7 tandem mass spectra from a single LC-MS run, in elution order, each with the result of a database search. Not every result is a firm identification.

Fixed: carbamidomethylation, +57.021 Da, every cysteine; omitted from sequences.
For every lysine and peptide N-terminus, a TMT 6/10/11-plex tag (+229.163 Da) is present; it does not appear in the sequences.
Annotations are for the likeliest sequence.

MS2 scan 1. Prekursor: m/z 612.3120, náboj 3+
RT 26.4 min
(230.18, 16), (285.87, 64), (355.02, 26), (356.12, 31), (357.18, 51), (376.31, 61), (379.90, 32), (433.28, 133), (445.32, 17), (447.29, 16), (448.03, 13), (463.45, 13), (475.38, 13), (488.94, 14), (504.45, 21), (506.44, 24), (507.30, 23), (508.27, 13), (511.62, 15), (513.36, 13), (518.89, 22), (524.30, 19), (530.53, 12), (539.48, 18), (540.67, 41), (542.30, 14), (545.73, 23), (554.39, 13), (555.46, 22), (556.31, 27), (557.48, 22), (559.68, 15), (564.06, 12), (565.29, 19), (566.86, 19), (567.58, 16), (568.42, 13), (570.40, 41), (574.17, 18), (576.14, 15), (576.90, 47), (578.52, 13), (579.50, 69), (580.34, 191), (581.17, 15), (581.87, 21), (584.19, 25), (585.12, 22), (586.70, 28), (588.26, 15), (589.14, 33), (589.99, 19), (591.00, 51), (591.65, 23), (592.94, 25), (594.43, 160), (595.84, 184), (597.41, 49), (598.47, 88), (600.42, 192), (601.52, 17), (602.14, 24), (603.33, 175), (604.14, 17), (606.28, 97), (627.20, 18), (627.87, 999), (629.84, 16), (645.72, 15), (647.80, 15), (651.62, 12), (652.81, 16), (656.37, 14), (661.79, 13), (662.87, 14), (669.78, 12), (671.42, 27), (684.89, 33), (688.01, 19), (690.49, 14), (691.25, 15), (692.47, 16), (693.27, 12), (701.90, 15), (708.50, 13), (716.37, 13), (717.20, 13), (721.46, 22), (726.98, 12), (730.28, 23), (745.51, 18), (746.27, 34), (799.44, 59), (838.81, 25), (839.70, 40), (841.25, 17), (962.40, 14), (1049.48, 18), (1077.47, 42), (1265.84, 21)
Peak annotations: y1 376.31 | y2 433.28 | y3 570.40 | y5++ 379.90 | y7++ 518.89 | b4 799.44 | b6 1077.47 | b10++ 730.28 | precursor-H2O+++ 606.28
Candidates, best first:
  YMFQYDSTHGK, fairly high, 90%
Mods: only the fixed ones
Precursor mass error: +0.9 ppm

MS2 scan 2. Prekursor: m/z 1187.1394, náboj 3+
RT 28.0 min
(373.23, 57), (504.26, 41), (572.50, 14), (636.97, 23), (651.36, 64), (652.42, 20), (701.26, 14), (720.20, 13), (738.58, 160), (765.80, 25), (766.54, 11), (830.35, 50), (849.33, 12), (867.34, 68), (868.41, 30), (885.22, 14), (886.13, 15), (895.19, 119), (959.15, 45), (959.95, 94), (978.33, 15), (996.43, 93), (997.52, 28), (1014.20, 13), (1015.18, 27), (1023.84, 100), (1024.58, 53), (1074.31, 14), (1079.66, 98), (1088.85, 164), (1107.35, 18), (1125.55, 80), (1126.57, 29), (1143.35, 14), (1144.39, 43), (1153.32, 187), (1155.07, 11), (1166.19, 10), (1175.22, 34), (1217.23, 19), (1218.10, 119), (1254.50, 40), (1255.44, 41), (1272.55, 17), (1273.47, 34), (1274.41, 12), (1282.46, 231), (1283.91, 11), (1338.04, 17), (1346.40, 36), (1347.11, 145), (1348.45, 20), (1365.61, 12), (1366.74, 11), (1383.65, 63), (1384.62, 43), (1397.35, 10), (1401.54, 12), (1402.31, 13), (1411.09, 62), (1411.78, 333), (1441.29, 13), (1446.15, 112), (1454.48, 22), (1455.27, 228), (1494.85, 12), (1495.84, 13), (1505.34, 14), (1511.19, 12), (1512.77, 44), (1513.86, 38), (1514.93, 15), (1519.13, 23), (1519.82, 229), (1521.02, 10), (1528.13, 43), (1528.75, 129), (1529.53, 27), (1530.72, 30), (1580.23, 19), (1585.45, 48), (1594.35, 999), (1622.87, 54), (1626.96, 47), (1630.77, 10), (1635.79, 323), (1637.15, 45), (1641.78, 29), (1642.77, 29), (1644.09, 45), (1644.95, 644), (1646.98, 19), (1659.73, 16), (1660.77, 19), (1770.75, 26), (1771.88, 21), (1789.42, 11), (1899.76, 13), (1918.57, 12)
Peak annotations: y3 373.23 | y4 504.26 | y5 651.36 | y6 738.58 | y8 996.43 | y11 1383.65 | b8++ 636.97 | b10 1530.72 | b10++ 765.80 | b11++ 830.35 | b12++ 895.19 | b14++ 1023.84 | b15++ 1088.85 | b16++ 1153.32 | b18++ 1282.46 | b19++ 1346.40 | b20++ 1411.09 | b21++ 1454.48 | b22++ 1528.13 | b24++ 1644.09 | b22-H2O++ 1519.13 | b22-NH3++ 1519.82 | y17++ or b15-H2O++ 1079.66 | y5 iso1 652.42
Candidates, best first:
  QHCTEEEEEEEEEEEEEEEESFMTPR picked at isotope +1, high, 99%
Mods: only the fixed ones
Protein match: Serine/threonine-protein phosphatase 4 regulatory subunit 2 (Ppp4r2, Q0VGB7)

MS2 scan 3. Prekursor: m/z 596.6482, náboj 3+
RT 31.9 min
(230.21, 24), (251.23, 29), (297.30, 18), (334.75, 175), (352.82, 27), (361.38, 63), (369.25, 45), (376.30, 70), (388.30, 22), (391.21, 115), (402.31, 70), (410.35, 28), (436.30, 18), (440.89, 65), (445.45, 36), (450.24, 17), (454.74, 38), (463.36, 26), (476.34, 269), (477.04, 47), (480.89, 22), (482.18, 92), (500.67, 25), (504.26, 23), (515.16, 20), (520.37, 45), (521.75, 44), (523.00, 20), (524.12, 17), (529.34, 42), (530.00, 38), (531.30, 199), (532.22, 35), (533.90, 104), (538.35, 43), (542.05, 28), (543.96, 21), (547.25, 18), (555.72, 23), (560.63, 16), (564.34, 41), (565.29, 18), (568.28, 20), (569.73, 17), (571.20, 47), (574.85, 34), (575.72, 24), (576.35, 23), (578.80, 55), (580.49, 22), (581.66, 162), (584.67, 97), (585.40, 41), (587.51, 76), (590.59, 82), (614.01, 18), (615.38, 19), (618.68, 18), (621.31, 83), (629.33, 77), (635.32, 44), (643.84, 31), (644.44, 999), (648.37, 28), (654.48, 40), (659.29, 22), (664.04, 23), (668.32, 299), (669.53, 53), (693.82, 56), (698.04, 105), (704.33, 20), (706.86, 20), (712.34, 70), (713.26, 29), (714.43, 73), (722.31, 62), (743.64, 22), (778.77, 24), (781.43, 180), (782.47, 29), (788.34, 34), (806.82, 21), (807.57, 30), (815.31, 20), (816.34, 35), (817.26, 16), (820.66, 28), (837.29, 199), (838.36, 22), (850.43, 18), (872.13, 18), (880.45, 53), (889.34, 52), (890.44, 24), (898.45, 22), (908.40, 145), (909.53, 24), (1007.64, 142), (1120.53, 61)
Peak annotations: y3 402.31 | y4 531.30 | y5 668.32 | y5++ 334.75 | y6 781.43 | y6++ 391.21 | y7 880.45 | y7++ 440.89 | y8++ 476.34 | y9++ 533.90 | y10++ 584.67 | y12++ 714.43 | b3 621.31 | b4 722.31 | b5 837.29 | b6 908.40 | b7 1007.64 | b8 1120.53 | b9++ 629.33 | b10++ 693.82 | precursor-H2O+++ 590.59 | y4 iso1 532.22 | y6 iso1 782.47 | b5 iso1 838.36 | b6 iso1 909.53
Candidates, best first:
  MPYTN(+0.98)AVIHEVQR, high, 99%
Mods: deamidation on N5
Precursor mass error: -0.6 ppm

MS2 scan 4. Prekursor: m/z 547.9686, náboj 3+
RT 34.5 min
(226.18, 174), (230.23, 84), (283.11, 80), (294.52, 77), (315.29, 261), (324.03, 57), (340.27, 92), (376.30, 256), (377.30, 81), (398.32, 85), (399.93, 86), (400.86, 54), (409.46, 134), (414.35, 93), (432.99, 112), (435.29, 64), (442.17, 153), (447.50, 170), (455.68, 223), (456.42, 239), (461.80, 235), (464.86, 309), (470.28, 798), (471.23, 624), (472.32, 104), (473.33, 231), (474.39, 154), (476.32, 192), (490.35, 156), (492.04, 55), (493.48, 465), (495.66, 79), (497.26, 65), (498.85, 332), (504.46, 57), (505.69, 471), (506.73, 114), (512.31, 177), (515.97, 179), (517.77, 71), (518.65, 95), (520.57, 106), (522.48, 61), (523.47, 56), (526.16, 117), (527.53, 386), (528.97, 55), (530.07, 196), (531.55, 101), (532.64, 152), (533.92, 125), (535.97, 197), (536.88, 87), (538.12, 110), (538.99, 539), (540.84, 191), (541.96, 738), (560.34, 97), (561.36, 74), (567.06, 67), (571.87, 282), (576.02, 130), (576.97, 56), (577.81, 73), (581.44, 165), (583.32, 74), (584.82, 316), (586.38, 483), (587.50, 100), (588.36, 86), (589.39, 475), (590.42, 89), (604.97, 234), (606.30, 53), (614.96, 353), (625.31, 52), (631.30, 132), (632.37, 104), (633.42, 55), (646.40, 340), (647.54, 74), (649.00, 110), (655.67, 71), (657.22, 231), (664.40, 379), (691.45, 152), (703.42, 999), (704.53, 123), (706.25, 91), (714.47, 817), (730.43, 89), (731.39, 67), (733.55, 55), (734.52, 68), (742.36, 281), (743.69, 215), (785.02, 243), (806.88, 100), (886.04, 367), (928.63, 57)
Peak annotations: y3 315.29 | y4 414.35 | y5 471.23 | y8 714.47 | y10++ 470.28 | y11++ 498.85 | y12++ 527.53 | b2 476.32 | b3 589.39 | b4 646.40 | b5 703.42 | b7 928.63 | b7++ 464.86 | b8++ 493.48 | b10++ 586.38 | b11++ 614.96 | b12++ 664.40 | b14++ 734.52 | y5 iso1 472.32 | b3 iso1 590.42 | b4 iso1 647.54 | b5 iso1 704.53
Candidates, best first:
  FVIGGPQGDAGVT(-18.01)GR, fairly high, 85%
Mods: dehydration on T13
Precursor mass error: +0.1 ppm
Protein match: S-adenosylmethionine synthase isoform type-1 (Mat1a, Q91X83)

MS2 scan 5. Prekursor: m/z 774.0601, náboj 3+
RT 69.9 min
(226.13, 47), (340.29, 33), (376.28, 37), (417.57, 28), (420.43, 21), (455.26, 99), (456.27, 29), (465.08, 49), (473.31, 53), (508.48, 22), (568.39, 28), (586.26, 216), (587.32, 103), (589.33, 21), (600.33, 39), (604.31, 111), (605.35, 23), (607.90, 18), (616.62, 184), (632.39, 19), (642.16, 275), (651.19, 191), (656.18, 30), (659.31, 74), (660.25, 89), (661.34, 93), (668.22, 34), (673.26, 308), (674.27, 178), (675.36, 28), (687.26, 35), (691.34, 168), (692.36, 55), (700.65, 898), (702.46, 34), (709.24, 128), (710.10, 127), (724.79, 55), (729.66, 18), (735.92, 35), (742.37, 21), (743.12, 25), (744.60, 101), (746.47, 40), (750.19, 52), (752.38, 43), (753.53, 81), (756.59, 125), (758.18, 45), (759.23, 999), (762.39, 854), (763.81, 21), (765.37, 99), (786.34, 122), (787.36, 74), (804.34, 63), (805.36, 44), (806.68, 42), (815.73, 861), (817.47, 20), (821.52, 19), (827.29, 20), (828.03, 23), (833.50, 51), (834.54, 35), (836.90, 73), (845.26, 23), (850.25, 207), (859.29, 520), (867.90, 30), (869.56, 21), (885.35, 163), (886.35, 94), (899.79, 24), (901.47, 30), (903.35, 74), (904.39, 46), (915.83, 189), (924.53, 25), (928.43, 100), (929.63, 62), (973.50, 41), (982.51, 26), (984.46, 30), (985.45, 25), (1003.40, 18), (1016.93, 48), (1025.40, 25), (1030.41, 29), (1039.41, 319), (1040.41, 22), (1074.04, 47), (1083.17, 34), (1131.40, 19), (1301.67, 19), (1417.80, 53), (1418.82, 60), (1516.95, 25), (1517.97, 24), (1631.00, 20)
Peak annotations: no ion series assigned
Candidates, best first: no peptide assigned

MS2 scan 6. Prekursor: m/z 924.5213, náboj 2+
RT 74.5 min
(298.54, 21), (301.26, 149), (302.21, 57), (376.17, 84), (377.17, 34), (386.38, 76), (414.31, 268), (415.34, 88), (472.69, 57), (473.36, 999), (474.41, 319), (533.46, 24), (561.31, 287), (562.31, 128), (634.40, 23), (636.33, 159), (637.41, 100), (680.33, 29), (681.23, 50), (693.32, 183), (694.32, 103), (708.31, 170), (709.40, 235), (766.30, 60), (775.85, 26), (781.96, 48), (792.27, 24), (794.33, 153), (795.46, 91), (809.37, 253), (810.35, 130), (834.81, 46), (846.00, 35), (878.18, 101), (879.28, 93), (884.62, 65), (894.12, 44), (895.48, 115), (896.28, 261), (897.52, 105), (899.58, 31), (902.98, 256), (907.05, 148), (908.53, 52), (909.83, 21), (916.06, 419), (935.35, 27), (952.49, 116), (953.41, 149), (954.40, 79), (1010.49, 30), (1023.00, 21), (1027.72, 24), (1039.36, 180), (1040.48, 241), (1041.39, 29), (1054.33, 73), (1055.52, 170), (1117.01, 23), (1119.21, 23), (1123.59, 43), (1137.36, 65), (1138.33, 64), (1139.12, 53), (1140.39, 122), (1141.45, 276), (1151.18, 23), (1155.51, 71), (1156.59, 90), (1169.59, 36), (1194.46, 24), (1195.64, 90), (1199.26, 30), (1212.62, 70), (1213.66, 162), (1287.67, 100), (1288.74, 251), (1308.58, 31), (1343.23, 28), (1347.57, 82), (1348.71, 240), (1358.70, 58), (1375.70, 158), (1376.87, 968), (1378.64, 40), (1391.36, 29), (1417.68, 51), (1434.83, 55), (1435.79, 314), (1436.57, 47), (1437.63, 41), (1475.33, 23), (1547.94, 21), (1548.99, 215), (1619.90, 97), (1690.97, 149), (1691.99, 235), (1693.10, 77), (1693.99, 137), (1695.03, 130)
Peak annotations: y1 376.17 | y2 473.36 | y3 636.33 | y4 693.32 | y5 794.33 | y6 895.48 | y7 952.49 | y8 1039.36 | y9 1140.39 | y10 1287.67 | b1 301.26 | b2 414.31 | b3 561.31 | b4 708.31 | b5 809.37 | b6 896.28 | b7 953.41 | b9 1155.51 | b10 1212.62 | b11 1375.70 | y9-NH3 1123.59 | y11-NH3 1417.68 | b10-H2O 1194.46 | a4 680.33 | b2 iso1 415.34 | y2 iso1 474.41 | b3 iso1 562.31 | y4 iso1 694.32 | y5 iso1 795.46 | b5 iso1 810.35 | b7 iso1 954.40
Candidates, best first:
  AIFFTSGTTGYPK, high, 99%
Mods: only the fixed ones
Precursor mass error: +2.5 ppm
Protein match: Acyl-coenzyme A synthetase ACSM1, mitochondrial (Acsm1, Q91VA0)

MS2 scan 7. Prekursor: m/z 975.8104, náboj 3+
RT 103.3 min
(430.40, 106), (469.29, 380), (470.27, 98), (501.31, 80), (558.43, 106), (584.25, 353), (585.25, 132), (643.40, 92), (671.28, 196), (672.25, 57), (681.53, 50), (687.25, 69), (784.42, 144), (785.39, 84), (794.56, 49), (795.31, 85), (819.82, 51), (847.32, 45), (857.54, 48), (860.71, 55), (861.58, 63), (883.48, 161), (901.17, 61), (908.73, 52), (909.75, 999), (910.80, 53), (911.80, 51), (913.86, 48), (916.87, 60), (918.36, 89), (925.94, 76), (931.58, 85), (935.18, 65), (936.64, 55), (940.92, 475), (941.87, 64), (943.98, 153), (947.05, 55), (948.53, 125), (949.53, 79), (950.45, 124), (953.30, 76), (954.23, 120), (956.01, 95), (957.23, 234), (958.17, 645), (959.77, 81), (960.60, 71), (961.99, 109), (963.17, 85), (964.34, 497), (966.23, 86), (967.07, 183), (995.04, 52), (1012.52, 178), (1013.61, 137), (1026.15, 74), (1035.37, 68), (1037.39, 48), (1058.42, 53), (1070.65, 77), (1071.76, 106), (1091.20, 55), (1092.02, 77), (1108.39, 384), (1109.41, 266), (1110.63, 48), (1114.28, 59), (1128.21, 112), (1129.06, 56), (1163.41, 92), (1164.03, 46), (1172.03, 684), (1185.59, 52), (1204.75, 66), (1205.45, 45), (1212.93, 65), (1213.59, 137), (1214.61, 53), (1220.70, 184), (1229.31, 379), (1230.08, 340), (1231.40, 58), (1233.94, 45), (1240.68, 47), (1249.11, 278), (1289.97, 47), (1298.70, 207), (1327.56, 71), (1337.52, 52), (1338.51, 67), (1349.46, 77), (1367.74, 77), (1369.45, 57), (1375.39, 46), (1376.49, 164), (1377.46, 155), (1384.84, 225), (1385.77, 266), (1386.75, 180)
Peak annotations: y3 469.29 | y4 584.25 | y9 1108.39 | y12 1337.52 | y17++ 957.23 | y19++ 1071.76 | y20++ 1128.21 | y22++ 1212.93 | b2 430.40 | b3 501.31 | b4 558.43 | b5 671.28 | b6 784.42 | b7 883.48 | b8 1012.52 | b13++ 795.31 | b16++ 909.75 | b19++ 1070.65 | b21++ 1172.03 | b22++ 1229.31 | b24++ 1376.49 | y10-H2O 1205.45 | y17-H2O++ 948.53 | y3 iso1 470.27 | y4 iso1 585.25 | b5 iso1 672.25 | b6 iso1 785.39 | b8 iso1 1013.61 | y9 iso1 1109.41
Candidates, best first:
  TVAGIIVEPIQSEGGDNHASDDFFR and a sodium ion in place of a proton (+21.982 Da), position not fixed by the fragments, fairly high, 90%
Protein match: 4-aminobutyrate aminotransferase, mitochondrial (Abat, P61922)

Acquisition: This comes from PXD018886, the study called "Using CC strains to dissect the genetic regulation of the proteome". Source species: Mus musculus. Conditions of this sample: material: liver; strain: Collaborative Cross inbred strains (mixed); mixed: 10 Collaborative Cross mice of both sexes plus pooled reference channel. The digestion used trypsin. How were the spectra acquired? On Orbitrap Fusion Lumos, using CID. Fragment m/z values are accurate only to about 0.5.